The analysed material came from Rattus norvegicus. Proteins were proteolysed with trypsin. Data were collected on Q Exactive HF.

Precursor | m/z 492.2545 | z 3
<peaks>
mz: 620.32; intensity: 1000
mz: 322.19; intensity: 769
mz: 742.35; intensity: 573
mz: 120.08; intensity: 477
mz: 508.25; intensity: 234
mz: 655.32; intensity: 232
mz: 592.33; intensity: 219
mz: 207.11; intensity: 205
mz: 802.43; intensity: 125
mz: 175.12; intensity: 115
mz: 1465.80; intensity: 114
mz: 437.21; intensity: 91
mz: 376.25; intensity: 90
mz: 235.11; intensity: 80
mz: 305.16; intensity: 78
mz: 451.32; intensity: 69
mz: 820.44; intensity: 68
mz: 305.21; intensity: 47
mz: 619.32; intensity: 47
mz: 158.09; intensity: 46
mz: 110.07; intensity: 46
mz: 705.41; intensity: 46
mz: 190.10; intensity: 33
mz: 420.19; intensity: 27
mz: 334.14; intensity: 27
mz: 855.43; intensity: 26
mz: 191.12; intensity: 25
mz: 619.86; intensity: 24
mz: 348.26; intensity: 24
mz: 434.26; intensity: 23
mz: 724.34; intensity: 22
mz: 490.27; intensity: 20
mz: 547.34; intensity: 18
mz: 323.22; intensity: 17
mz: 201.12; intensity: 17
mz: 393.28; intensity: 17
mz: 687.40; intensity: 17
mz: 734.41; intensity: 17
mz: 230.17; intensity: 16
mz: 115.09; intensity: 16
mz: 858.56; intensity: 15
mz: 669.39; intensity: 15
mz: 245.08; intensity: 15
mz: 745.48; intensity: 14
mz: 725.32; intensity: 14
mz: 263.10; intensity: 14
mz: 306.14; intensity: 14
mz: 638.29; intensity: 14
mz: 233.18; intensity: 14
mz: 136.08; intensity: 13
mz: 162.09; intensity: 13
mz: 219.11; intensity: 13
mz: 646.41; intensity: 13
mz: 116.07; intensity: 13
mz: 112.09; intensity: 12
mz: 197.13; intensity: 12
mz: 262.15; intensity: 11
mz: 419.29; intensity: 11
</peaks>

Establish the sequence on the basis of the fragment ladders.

The precursor sits at m/z 492.2545 with charge 3+, so the neutral mass is 1473.742 Da.

The y ladder begins at 19.018 (water plus a proton) and is read from the C-terminus:
y1 175.12: +156.10 = R
y2 322.19: +147.07 = F
y3 437.21: +115.02 = D
y4 508.25: +71.04 = A
y5 655.32: +147.07 = F
y6 742.35: +87.03 = S
y7 855.43: +113.08 = L/I
Remaining mass between the last y ion and MH+: 619.32 = maybe E + W, after taking off the terminal +304.21; order not shown

b ladder, starting at 1.007 for a proton, read from the N-terminus:
b1 376.25: +375.24 = A with the terminal +304.21
b3 620.32: +244.07 = maybe D + E, or M(+15.99) + P; order not shown
b5 820.44: +200.12 = maybe L/I + S, or T + V; order not shown

Putting the steps together: [+304.2071]-A[244.07 Da]LSFADFR. This is not a full sequence. Each L may be isoleucine.

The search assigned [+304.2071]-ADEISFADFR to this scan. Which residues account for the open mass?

244.07: DE, 244.070 by calculation
Whole peptide: calculated 1473.742 Da, measured 1473.742.

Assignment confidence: 0.99
Marked peaks: 620.32 b3, 322.19 y2, 742.35 y6, 120.08 F immonium, 508.25 y4, 655.32 y5, 592.33 a3, 207.11 int. SF-CO, 802.43 b5-H2O, 175.12 y1, 437.21 y3, 376.25 b1, 235.11 int. SF, 305.16 y2-NH3, 820.44 b5, 305.21 whole tag, 158.09 y1-NH3, 420.19 y3-NH3, 334.14 int. FAD, 855.43 y7, 348.26 a1, 724.34 y6-H2O, 201.12 int. IS, 245.08 int. DE, 725.32 y6-NH3, 263.10 int. DF, 306.14 int. SFA, 638.29 y5-NH3, 219.11 y3++, 112.09 R-NH3 immonium